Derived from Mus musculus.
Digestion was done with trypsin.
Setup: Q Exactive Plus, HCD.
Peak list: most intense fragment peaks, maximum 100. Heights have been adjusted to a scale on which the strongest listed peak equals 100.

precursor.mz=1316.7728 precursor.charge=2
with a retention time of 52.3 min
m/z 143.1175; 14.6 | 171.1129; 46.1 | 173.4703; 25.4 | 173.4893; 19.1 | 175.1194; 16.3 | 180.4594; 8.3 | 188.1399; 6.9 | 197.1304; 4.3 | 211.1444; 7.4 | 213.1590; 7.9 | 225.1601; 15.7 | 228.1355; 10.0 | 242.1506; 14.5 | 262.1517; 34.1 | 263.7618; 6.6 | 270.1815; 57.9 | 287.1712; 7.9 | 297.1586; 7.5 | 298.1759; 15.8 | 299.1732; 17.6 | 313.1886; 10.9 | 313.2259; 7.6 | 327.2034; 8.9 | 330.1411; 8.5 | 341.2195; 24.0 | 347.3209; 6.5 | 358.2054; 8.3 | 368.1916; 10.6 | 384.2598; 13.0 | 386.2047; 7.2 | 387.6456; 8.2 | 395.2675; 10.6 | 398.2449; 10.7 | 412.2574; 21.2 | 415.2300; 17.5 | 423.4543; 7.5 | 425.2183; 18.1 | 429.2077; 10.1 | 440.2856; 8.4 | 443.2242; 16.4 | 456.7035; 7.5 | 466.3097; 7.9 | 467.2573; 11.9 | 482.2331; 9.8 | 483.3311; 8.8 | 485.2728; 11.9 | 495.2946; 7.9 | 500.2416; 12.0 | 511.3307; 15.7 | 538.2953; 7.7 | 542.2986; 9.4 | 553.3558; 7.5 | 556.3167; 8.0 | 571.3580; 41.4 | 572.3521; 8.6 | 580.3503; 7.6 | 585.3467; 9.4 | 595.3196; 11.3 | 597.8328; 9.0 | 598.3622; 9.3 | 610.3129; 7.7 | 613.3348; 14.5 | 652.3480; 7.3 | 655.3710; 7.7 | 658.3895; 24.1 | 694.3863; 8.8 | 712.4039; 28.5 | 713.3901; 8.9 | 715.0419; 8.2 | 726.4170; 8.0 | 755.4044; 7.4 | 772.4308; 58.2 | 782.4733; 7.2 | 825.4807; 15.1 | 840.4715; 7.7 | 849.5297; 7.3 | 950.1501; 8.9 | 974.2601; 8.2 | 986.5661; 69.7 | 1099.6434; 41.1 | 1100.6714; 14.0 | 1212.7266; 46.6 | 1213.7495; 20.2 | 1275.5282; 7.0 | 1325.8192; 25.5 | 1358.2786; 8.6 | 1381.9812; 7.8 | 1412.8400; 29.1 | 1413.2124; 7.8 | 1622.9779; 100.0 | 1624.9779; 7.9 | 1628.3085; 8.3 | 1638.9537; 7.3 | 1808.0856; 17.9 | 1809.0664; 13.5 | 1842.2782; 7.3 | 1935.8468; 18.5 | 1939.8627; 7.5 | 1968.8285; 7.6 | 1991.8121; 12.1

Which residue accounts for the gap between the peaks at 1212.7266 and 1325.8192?
Between the peaks lies a gap of 113.0926, matching leucine or isoleucine (L/I), for which the residue mass is 113.0841.

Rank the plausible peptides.
VAVLGASGGIGQPLSLLLK[+86.0368]NSPLVSR
Confidence in the match: 0.90

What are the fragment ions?
143.1175: a2, 171.1129: b2, 175.1194: y1, 211.1444: PL internal, 213.1590: VL internal, 228.1355: GGI internal, 242.1506: LGA internal, 262.1517: y2, 270.1815: b3, 298.1759: PLS internal, 299.1732: IGQ internal, 341.2195: AVLG internal, 440.2856: b5, 483.3311: a6, 511.3307: b6, 553.3558: y5-18, 571.3580: y5, 580.3503: b7-18, 598.3622: b7, 655.3710: b8, 658.3895: y6, 694.3863: b9-18, 712.4039: b9, 755.4044: y7-17, 772.4308: y7, 825.4807: b10, 986.5661: y8, 1099.6434: y9, 1212.7266: y10, 1325.8192: y11, 1412.8400: y12, 1622.9779: y14, 1808.0856: y16

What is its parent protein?
Malate dehydrogenase, mitochondrial (Mdh2, P08249), residues 27 to 52.

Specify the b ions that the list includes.
b2, b3, b5, b6, b7, b8, b9 and b10.

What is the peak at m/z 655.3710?
At m/z 655.3710 the ion is b8, which denotes the first 8 residues (VAVLGASG), charge 1+.